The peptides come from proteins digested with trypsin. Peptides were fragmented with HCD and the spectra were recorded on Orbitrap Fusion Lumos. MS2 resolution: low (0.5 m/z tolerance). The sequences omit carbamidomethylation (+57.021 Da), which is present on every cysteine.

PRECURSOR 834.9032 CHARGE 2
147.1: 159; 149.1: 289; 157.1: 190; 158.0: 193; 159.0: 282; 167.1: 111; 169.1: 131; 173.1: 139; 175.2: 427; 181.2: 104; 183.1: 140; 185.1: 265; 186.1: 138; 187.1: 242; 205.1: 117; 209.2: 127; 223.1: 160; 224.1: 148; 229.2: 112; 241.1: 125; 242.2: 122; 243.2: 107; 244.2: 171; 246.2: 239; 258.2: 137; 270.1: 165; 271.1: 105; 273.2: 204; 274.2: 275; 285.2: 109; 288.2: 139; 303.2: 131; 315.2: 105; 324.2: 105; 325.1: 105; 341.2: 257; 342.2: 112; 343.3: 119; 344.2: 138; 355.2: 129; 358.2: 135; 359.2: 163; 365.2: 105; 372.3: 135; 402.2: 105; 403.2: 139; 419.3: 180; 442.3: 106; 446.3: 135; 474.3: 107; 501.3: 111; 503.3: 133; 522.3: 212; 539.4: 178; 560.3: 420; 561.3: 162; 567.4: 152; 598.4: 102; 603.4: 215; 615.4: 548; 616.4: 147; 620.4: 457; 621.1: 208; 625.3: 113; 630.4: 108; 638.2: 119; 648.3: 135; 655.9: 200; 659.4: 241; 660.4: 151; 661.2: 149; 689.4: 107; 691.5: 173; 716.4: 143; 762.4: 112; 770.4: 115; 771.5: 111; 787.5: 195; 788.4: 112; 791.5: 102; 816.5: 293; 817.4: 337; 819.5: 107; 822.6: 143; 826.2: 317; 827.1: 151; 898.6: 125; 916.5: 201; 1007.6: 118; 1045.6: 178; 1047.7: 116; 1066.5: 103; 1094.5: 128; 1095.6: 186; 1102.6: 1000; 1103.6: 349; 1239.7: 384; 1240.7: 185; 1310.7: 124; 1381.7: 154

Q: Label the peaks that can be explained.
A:
y(1) +R	175.2
y(2) +V	274.2
y(3) +E	403.2
y(5) +AE	603.4
y(6) +L	716.4
y(7) +A	787.5
y(8) +E	916.5
y(9) +E	1045.6
y(10) +G	1102.6
y(11) +H	1239.7
y(11)++	620.4
y(12) +A	1310.7
y(12)++	655.9
y(13) +A	1381.7
y(13)++	691.5
b(2) +WT	288.2
b(3) +A	359.2
b(5) +AH	567.4
b(10)	1066.5
y(7)-NH3	770.4
b(2)-H2O	270.1
b(3)-H2O	341.2
b(11)-H2O++	560.3
a(4)	402.2
a(5)	539.4
p-H2O++	826.2
y(7) M+1	788.4
y(10) M+1	1103.6
y(11) M+1	1240.7

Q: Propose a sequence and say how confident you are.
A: WTAAHGEEALAEEVR
P(correct): 99%

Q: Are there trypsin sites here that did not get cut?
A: None were missed.

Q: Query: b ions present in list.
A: b2, b3, b5 and b10.

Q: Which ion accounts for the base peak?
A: m/z 1102.6 is y(10): the last 10 residues (GEEALAEEVR), charge 1+.